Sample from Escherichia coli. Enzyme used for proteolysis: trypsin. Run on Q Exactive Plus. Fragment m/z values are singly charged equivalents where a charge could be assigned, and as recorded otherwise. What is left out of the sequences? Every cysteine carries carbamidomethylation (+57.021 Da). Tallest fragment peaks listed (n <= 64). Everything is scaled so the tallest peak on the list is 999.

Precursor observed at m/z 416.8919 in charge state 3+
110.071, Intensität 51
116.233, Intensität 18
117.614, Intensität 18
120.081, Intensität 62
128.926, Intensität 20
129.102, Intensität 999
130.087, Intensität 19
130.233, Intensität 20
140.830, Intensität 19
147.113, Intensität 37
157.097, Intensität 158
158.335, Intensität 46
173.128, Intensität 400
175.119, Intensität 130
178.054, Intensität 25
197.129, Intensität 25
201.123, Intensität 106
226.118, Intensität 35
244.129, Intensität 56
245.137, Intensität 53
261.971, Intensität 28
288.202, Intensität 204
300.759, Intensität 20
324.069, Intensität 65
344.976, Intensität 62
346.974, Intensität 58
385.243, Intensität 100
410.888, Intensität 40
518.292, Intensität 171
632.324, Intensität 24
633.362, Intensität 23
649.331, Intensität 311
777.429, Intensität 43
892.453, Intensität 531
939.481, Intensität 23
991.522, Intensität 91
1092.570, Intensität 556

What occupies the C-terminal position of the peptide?
Arginine, R.

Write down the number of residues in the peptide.
11 residues in total.

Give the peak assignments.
{"y1": 175.119, "y2": 288.202, "y4": 518.292, "y5": 649.331, "y6": 777.429, "y7": 892.453, "y8": 991.522, "y9": 1092.570, "b2": 157.097, "a2": 129.102, "p-H2O^3": 410.888, "internal VT-CO": 173.128, "internal VT": 201.123, "internal DK": 244.129}

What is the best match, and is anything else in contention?
GVTVDKMTELR (confidence 99%)

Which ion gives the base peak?
Assignment for m/z 129.102: a2, i.e. the first 2 residues (GV), charge 1+, minus CO.

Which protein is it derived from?
Large ribosomal subunit protein uL10 (rplJ, P0A7J5), residues 32 to 42.